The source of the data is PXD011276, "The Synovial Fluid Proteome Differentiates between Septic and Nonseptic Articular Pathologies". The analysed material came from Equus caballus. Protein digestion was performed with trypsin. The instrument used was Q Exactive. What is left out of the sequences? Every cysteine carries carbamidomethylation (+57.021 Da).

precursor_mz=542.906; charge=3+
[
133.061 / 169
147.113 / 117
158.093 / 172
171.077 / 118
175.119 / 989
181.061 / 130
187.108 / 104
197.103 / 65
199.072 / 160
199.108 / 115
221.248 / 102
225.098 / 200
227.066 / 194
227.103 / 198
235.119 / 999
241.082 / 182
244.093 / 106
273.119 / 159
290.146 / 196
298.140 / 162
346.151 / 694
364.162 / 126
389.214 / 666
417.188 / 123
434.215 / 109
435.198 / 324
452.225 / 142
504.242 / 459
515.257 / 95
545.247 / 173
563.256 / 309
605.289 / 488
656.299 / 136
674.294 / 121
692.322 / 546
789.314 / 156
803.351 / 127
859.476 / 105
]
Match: HPEAQEDQSTDVDR (almost certain, 99%)
Mods: none
Chemical formula: C64H99N21O29
Theoretical neutral mass: 1625.6918 Da
Backbone bonds with an ion: 10 of 13
Neutral mass: 1625.696 Da
Residues the ladder does not order: H1-P2, E6-Q8
Marked peaks: 158.093 y1-NH3+, 175.119 y1+, 199.108 internal PE-CO, 227.103 internal PE, 235.119 b2+, 244.093 internal DQ, 273.119 y2-NH3+, 290.146 y2+, 298.140 internal PEA, 346.151 b3-H2O+, 364.162 b3+, 389.214 y3+, 417.188 b4-H2O+, 435.198 b4+, 504.242 y4+, 545.247 b5-H2O+, 563.256 b5+, 605.289 y5+, 674.294 b6-H2O+, 692.322 y6+, 789.314 b7-H2O+, 803.351 y7-NH3+